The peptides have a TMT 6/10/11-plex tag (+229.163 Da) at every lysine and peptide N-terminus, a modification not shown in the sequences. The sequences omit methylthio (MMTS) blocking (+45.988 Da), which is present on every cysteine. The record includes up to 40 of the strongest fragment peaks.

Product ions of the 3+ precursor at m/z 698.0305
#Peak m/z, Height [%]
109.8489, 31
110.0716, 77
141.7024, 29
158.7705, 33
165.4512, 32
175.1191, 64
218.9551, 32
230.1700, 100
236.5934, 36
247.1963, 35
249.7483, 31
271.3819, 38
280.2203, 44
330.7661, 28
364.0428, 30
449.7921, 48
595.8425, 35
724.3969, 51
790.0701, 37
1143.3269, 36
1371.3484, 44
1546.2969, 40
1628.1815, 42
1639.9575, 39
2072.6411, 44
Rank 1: KPVDEYEQCHLAR (confidence 90%)
Modifications: only the fixed ones | Molecular formula: C85[13C]8H148N22[15N]2O26S2 | Calculated monoisotopic mass: 2091.0647 Da | Intensity explained: 35% | Neutral mass: 2091.070 Da | Order not fixed by the main ion series: K1-D4, E5-Y6, E7-Q8, C9-A12
Ion assignments: 175.1191 y1, 449.7921 b4^2, 595.8425 b6^2, 724.3969 b8^2, 110.0716 imm H, 230.1700 cleaved tag

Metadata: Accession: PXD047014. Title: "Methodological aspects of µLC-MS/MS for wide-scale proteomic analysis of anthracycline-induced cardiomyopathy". Sample source (organism): Oryctolagus cuniculus. The sample: strain: New Zealand White; material: left ventricular myocardium; tmt channels: daunorubicin-treated and saline control, 3 animals each. Digestion of the proteins employed trypsin. Spectra were acquired by HCD fragmentation; the instrument was Q Exactive.